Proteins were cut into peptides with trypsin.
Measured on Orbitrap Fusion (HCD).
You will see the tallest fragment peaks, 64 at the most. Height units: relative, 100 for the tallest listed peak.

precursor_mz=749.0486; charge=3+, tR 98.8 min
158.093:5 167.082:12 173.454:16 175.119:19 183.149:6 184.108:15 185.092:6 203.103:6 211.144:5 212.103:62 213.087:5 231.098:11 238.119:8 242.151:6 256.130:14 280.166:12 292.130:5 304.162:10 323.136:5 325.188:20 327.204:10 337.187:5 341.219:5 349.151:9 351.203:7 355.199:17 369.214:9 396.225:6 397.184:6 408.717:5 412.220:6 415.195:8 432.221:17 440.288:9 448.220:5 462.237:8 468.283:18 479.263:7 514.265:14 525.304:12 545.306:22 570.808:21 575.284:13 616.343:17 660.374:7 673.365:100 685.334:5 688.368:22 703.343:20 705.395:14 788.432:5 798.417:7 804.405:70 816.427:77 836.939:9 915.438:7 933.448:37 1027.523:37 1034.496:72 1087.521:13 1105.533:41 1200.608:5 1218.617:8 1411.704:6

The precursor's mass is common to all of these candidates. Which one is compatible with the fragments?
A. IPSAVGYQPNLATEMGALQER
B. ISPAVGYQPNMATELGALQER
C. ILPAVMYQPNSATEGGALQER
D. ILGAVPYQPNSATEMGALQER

A fits best.

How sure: 0.99
Fragment assignments:
175.12  y1
304.16  y2
432.22  y3
545.31  y4
616.34  y5
673.37  y6
337.19  y6++
804.41  y7
933.45  y8
1034.50  y9
1105.53  y10
1218.62  y11
211.14  b2
369.21  b4
468.28  b5
525.30  b6
688.37  b7
816.43  b8
1027.52  b10
158.09  y1-NH3
415.20  y3-NH3
915.44  y8-H2O
1087.52  y10-H2O
1200.61  y11-H2O
1411.70  y13-H2O
280.17  b3-H2O
351.20  b4-H2O
798.42  b8-H2O
183.15  a2
341.22  a4
440.29  a5
660.37  a7
788.43  a8
167.08  int(PS-H2O)
184.11  int(PN-CO)
185.09  int(PS)
203.10  int(TE-CO)
212.10  int(PN)
213.09  int(TE-H2O)
231.10  int(TE)
238.12  int(PSA-H2O)
242.15  int(LQ)
256.13  int(PSA)
292.13  int(YQ)
325.19  int(PNL)
349.15  int(GYQ)
355.20  int(PSAV)
396.23  int(PNLA)
412.22  int(PSAVG)
448.22  int(VGYQ)
575.28  int(PSAVGY)